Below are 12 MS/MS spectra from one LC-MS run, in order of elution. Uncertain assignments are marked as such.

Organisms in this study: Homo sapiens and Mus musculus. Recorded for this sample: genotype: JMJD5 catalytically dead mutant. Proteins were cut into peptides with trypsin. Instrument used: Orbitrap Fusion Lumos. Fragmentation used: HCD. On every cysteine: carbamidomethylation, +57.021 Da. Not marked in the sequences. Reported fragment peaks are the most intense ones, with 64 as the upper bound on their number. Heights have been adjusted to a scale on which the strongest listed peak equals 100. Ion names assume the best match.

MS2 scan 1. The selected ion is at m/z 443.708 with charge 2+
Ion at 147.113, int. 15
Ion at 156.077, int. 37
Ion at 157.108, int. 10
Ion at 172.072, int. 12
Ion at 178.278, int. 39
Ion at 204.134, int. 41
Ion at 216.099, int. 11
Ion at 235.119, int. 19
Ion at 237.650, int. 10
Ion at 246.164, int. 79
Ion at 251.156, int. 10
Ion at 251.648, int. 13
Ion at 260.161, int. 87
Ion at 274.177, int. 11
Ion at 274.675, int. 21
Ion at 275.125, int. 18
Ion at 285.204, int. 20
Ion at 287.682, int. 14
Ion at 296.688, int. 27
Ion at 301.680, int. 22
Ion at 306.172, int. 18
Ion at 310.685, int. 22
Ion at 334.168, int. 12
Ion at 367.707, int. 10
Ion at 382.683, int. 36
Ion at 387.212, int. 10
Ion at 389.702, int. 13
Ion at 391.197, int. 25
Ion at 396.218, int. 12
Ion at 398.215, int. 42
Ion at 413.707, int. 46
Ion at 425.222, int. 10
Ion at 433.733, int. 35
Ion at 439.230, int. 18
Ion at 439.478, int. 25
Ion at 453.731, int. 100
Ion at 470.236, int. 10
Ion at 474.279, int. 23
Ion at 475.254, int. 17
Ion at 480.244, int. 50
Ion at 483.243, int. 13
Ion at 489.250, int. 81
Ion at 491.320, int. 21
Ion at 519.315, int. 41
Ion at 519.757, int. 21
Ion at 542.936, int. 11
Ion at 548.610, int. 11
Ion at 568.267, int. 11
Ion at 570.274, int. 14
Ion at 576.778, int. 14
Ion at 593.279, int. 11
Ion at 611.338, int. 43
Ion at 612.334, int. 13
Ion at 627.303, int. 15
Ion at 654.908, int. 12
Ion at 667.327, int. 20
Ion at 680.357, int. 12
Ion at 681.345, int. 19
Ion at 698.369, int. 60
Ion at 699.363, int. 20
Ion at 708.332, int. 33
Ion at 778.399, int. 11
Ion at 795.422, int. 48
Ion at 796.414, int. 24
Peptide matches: no confident match
Seems to contain ions of: RKPHTNGDAPSHRNGK (4+), giving 147.113 = y1 | 204.134 = y2 | 285.204 = b2 | 474.279 = y4 | 519.315 = b4 | 611.338 = y5 | 698.369 = y6 | 795.422 = y7

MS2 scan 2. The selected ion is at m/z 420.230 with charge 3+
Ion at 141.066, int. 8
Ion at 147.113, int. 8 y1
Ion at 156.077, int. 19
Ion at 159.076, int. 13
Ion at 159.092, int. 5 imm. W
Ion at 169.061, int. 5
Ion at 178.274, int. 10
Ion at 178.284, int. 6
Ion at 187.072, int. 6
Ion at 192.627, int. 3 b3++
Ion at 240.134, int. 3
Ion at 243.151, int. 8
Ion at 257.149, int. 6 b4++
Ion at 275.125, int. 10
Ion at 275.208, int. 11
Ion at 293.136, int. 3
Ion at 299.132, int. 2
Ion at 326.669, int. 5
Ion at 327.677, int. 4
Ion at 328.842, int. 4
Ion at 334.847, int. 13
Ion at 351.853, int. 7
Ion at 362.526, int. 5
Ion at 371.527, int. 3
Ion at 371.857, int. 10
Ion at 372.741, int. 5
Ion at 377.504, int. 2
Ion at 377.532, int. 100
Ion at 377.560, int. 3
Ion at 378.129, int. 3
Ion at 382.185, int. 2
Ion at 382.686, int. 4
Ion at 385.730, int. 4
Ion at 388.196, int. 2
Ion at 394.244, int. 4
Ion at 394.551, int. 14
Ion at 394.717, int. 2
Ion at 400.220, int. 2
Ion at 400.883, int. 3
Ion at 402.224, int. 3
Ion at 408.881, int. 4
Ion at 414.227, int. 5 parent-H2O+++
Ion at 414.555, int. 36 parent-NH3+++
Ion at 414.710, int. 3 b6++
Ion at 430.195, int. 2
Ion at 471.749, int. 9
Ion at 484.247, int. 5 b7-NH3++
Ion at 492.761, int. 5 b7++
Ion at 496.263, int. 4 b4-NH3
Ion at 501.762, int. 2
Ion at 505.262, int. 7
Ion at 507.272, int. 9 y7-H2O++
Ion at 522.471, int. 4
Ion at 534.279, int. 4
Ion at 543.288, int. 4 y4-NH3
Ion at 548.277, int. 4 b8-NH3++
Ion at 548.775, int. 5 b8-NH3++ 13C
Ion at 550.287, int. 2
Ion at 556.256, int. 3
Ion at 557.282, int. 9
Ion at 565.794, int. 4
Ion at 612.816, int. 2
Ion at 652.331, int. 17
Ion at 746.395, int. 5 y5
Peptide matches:
* ARREWERQK (70%)
* none of these (30%)

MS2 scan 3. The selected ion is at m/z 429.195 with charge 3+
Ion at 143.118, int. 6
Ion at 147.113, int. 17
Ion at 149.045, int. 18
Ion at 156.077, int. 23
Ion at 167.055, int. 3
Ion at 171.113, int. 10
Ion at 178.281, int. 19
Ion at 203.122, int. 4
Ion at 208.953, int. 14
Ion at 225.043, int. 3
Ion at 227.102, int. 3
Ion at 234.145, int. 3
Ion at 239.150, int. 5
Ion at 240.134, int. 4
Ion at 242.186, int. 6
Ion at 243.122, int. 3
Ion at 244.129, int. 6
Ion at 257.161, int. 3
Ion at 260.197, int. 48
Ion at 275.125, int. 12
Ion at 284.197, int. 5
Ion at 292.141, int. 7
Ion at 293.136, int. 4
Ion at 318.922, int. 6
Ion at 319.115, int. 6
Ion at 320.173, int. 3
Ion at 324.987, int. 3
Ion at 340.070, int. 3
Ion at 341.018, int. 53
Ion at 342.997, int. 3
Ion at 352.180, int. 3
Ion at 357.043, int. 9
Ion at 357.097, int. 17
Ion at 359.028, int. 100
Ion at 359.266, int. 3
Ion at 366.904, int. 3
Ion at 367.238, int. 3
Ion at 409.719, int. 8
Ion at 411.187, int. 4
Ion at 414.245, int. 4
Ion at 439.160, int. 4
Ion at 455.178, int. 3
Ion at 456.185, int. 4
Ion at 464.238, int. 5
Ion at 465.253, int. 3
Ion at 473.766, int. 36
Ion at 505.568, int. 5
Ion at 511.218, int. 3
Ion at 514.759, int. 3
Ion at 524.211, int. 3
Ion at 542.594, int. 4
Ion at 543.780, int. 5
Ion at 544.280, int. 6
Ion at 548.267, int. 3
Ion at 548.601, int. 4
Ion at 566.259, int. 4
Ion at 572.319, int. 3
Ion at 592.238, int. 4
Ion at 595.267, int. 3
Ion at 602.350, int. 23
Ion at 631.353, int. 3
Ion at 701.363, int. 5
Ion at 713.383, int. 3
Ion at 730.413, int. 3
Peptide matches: unidentified

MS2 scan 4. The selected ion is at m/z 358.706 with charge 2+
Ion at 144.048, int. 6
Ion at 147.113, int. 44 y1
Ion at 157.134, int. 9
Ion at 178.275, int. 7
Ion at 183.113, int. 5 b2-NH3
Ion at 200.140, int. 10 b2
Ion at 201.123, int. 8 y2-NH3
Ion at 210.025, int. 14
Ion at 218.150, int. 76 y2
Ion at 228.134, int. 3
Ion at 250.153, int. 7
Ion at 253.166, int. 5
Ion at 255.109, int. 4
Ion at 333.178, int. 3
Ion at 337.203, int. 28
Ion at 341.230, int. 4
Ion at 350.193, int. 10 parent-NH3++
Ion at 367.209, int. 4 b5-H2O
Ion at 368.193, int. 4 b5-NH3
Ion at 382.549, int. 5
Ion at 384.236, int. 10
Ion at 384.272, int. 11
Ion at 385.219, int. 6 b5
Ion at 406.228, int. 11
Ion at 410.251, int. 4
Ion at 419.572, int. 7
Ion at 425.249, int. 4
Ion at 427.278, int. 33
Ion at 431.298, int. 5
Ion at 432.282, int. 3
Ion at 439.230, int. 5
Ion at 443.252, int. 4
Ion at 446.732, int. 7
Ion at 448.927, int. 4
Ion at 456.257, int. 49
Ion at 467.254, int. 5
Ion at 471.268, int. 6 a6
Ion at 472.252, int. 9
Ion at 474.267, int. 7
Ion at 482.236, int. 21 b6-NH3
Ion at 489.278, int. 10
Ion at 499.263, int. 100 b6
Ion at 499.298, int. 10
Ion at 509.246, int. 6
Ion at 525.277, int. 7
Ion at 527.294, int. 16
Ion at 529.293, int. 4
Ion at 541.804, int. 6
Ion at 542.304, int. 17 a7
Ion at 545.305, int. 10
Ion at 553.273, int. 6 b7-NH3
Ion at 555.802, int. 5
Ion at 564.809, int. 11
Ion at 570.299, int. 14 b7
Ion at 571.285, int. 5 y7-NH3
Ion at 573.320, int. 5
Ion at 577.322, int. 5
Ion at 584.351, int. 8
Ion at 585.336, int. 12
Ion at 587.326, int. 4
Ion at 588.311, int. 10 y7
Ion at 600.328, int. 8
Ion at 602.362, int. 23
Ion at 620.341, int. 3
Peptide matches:
* KAGAGNAK (50%)
* none of these (50%)

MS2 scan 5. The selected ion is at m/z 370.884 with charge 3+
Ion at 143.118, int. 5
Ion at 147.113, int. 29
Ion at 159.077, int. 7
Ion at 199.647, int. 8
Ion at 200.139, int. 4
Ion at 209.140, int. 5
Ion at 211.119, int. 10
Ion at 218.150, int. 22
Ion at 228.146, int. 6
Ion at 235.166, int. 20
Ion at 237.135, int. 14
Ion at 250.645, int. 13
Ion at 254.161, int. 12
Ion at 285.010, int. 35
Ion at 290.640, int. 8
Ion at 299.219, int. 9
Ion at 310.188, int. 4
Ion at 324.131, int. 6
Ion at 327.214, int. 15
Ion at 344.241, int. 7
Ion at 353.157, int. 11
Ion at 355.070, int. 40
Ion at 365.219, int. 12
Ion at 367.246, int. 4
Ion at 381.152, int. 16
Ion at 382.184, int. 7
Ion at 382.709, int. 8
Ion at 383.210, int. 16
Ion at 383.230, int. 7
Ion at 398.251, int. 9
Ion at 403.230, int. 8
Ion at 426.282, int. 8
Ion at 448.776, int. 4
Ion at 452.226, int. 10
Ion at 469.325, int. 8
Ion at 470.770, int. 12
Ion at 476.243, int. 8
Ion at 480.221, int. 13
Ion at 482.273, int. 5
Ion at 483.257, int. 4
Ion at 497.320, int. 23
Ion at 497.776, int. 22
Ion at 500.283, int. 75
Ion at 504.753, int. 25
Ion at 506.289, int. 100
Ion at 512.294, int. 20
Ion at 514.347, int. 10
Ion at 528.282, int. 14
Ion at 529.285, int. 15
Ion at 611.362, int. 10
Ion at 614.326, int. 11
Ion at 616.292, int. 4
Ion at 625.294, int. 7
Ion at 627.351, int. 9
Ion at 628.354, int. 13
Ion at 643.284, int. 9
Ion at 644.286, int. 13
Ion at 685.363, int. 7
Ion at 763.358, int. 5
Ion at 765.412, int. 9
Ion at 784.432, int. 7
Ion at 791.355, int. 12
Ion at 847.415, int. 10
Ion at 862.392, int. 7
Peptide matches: no peptide assigned

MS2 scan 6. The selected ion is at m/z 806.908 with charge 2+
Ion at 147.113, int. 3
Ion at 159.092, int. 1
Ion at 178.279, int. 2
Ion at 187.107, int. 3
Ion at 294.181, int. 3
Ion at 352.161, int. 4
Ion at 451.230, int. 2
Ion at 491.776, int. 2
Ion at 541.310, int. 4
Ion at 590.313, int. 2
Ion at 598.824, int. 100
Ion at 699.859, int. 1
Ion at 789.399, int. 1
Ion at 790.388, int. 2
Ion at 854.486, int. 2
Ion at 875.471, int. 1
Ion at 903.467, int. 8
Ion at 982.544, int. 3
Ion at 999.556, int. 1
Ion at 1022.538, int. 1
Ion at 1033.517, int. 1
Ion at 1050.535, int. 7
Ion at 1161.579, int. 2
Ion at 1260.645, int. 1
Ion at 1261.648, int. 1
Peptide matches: unassigned

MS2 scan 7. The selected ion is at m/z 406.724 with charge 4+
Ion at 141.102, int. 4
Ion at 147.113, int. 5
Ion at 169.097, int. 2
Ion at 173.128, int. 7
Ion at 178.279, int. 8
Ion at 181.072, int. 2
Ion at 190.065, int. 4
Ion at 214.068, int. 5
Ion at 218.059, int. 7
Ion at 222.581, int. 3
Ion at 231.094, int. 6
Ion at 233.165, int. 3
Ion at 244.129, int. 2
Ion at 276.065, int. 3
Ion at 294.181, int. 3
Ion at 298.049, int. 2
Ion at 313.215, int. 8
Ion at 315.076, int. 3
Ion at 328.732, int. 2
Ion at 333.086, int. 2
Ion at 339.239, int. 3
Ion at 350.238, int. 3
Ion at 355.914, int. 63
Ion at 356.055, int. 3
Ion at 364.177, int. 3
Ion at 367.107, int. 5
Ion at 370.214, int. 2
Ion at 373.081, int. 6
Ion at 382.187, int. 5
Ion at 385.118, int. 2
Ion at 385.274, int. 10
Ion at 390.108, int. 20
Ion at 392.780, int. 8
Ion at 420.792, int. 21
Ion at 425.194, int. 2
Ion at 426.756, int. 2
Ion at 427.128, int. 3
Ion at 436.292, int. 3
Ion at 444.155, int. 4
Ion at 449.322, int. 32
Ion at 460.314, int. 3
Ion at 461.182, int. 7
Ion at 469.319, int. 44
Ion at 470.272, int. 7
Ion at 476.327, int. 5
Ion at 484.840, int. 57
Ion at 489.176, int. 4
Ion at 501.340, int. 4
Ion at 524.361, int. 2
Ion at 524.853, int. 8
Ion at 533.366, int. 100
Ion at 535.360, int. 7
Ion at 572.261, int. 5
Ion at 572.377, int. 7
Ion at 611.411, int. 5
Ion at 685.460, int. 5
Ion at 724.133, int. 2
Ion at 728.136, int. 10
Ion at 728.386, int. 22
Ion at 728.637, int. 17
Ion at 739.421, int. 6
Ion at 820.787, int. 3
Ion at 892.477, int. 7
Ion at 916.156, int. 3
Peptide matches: no reliable match

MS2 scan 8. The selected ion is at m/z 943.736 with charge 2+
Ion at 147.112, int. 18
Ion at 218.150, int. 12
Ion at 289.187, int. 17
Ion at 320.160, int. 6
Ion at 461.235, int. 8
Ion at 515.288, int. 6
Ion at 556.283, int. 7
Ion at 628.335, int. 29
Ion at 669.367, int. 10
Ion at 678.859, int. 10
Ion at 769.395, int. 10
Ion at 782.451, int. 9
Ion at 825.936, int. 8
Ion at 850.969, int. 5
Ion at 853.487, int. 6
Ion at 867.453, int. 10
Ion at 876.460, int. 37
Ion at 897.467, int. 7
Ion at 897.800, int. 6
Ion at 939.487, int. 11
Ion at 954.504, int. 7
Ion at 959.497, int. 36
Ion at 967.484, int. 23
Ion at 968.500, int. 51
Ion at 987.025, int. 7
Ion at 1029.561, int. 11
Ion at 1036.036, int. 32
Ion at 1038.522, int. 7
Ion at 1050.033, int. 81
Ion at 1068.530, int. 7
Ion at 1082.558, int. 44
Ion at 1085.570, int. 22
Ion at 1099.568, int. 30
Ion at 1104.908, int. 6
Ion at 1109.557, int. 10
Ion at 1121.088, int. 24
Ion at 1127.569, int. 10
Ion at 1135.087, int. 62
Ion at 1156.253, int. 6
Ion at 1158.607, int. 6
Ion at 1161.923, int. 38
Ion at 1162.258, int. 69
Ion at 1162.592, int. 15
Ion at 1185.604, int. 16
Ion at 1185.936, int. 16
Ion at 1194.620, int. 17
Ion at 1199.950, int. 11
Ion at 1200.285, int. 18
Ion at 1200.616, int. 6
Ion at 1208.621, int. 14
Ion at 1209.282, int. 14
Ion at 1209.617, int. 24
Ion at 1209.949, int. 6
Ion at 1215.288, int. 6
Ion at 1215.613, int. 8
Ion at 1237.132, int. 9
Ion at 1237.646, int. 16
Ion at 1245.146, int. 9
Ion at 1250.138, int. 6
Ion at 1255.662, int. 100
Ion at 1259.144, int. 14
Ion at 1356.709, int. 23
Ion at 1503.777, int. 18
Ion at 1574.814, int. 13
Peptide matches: unknown

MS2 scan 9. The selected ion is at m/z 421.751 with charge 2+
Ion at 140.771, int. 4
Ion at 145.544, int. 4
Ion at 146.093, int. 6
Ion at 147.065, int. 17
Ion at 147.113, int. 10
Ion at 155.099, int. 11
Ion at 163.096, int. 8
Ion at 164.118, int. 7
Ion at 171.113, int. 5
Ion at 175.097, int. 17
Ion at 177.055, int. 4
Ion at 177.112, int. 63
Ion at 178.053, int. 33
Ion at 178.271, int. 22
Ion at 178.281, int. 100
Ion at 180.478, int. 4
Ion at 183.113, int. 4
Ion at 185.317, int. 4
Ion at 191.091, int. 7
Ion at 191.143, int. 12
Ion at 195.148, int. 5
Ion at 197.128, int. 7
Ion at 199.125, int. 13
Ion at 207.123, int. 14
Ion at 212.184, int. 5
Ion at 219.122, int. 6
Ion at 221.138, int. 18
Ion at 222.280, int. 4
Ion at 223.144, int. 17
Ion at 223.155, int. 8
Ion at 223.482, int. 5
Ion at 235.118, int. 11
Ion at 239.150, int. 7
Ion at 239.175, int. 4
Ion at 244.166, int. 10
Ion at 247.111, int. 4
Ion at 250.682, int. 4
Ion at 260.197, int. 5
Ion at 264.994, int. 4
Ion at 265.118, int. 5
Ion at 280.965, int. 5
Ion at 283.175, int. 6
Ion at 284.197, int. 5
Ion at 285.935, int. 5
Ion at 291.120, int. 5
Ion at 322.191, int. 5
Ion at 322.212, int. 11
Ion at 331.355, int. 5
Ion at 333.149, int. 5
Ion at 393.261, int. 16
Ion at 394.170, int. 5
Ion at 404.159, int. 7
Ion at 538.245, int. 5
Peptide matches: not identified

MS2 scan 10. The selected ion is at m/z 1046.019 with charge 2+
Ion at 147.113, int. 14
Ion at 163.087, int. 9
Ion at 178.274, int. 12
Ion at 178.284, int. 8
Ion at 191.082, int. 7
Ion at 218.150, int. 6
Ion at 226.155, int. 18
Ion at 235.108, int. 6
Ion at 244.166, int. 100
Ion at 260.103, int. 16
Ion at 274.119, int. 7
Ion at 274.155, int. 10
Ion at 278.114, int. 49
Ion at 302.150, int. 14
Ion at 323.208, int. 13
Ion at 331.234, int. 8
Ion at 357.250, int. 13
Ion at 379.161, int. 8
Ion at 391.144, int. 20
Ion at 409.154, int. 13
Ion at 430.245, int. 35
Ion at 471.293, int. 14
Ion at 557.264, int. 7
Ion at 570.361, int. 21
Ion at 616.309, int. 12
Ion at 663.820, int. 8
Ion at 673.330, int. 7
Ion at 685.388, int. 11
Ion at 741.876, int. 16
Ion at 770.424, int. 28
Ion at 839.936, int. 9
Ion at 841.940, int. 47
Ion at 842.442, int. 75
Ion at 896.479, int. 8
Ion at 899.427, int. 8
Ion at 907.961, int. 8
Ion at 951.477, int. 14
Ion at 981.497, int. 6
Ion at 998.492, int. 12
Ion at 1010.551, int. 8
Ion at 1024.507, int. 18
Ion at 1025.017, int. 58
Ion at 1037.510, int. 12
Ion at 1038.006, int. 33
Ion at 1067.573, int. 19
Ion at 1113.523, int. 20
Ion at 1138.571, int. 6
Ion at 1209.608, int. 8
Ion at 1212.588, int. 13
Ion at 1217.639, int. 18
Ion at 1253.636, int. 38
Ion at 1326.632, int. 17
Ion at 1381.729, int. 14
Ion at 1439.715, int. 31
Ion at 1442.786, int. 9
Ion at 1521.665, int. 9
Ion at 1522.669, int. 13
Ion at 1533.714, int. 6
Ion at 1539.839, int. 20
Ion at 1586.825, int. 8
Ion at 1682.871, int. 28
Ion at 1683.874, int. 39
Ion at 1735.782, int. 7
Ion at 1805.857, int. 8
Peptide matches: no peptide assigned

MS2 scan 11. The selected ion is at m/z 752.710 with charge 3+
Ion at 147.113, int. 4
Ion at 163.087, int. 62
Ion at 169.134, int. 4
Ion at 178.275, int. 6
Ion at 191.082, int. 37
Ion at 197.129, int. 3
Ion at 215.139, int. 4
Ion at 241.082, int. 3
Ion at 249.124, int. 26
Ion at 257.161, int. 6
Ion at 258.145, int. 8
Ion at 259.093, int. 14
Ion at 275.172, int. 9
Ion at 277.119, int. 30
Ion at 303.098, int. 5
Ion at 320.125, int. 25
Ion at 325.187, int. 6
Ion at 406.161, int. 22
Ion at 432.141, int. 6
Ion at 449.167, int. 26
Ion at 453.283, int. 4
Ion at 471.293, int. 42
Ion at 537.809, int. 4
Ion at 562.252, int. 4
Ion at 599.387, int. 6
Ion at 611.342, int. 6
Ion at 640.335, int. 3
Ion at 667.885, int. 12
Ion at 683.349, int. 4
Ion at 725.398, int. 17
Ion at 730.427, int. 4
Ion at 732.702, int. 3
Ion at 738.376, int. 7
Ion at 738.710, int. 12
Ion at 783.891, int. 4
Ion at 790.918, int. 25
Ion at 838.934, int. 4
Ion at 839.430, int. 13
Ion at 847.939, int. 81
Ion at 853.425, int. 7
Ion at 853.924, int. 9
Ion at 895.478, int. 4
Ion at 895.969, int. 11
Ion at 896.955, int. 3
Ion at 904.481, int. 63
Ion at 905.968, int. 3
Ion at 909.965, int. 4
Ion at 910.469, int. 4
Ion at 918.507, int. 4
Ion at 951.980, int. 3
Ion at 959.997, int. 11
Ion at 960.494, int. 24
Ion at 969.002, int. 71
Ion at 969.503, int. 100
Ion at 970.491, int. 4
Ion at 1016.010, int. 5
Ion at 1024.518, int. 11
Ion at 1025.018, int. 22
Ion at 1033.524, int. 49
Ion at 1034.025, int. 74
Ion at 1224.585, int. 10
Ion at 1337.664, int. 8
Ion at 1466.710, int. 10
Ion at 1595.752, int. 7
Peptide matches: no confident match

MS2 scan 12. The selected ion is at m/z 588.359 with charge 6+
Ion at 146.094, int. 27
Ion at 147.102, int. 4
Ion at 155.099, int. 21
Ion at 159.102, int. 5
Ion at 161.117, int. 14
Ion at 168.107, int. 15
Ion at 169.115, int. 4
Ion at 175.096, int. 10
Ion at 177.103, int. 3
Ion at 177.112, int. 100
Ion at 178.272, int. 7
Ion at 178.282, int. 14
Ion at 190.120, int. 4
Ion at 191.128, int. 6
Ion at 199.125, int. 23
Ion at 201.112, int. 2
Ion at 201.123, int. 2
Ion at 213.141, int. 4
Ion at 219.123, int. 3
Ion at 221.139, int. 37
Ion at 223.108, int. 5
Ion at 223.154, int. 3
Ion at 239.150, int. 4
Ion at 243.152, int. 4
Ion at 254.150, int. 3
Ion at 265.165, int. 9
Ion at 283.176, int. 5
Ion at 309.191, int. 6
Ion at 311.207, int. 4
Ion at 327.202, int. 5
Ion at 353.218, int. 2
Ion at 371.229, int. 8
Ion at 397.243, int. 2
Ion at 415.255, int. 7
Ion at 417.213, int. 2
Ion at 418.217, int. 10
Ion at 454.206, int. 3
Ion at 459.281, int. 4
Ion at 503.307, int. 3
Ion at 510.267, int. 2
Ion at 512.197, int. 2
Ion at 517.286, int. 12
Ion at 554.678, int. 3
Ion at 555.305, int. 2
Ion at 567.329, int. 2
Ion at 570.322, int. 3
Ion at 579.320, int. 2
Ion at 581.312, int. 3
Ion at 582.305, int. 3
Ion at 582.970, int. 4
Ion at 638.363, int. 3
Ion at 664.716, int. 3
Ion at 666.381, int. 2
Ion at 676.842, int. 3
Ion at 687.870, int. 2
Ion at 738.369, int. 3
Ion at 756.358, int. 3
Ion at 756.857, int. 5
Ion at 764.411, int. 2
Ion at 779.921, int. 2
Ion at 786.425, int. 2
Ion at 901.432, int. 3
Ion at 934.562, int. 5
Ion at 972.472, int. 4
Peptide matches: no reliable match